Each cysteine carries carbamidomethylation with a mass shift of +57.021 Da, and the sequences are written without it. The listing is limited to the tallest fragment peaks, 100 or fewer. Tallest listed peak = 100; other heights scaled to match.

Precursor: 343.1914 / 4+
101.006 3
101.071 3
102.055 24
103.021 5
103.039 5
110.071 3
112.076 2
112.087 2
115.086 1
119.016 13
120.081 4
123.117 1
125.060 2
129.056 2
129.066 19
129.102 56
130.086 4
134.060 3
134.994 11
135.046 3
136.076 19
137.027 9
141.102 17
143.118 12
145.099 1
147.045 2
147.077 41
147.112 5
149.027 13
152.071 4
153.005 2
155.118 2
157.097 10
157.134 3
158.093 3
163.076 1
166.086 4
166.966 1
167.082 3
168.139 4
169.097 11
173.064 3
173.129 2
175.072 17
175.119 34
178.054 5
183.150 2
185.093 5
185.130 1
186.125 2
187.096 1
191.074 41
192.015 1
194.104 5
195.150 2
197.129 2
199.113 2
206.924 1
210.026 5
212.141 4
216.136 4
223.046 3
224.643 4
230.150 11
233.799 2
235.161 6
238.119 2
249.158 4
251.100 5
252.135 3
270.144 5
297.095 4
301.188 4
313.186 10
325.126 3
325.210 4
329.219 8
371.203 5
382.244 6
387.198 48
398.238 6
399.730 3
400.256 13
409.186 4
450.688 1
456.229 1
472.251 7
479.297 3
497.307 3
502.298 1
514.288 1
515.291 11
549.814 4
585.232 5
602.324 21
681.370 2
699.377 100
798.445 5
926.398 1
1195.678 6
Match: SSPATKVPSKPDR (secure)
Molecular formula: C58H100N18O20 | Calculated monoisotopic mass: 1368.7361 Da | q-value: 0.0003 | Source protein: FACT complex subunit SPT16 (SPT16, P32558) | Observed mass: 1368.736 Da
Assigned peaks: y6 at 699.377 | y3 at 387.198 | a2 at 147.077 | y1 at 175.119 | y5 at 602.324 | b2 at 175.072 | int(ATKV) at 400.256 | y4 at 515.291 | int(PSK) at 313.186 | int(TKV) at 329.219 | int(PATK) at 398.238 | y11 at 1195.678 | y7 at 798.445 | y3²⁺ at 194.104 | int(PAT) at 270.144 | int(ATK) at 301.188 | y10²⁺ at 549.814 | int(PAT-H2O) at 252.135 | y1-NH3 at 158.093 | y7²⁺ at 399.730 | int(PATKV) at 497.307 | y6-H2O at 681.370 | R-NH3 immonium at 112.087 | y6³⁺ at 233.799

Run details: Species in the dataset: Chlamydomonas reinhardtii and Saccharomyces cerevisiae. Sample details: material: cell lysate; medium: full medium with 2% glucose; extract: GFP-Trap co-immunoprecipitation, on-bead tryptic digest. Digestion: trypsin. Measurements were performed with Q Exactive HF as the instrument. Note that fragments of known charge are reported as if singly charged.